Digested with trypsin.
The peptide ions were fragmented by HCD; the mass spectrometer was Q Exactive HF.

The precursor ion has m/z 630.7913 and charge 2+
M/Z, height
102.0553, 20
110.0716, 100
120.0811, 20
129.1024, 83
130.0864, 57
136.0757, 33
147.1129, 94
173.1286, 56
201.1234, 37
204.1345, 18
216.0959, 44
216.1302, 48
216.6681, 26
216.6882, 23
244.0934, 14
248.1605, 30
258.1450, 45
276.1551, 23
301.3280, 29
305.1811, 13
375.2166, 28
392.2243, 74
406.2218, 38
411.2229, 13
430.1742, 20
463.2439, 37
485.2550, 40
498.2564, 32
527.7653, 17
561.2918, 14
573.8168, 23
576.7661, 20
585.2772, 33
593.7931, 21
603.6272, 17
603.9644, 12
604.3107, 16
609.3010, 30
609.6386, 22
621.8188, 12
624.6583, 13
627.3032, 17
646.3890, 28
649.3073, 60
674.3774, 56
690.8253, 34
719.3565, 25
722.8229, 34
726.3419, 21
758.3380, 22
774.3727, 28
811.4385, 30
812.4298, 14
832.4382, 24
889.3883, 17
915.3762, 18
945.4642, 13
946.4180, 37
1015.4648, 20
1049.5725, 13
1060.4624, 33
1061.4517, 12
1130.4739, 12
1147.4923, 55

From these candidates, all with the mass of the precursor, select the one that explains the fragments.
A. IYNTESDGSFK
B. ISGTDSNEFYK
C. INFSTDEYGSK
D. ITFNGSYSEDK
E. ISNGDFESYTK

E

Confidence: secure, 99%
Peak annotations: y1 (147.11); y2 (248.16); y3 (411.22); y4 (498.26); y5 (627.30); y6 (774.37); y7 (889.39); y8 (946.42); y9 (1060.46); y10 (1147.49); b2 (201.12); y1-H2O (129.10); y1-NH3 (130.09); y10-NH3 (1130.47); a2 (173.13); imm E (102.06); imm F (120.08); imm Y (136.08)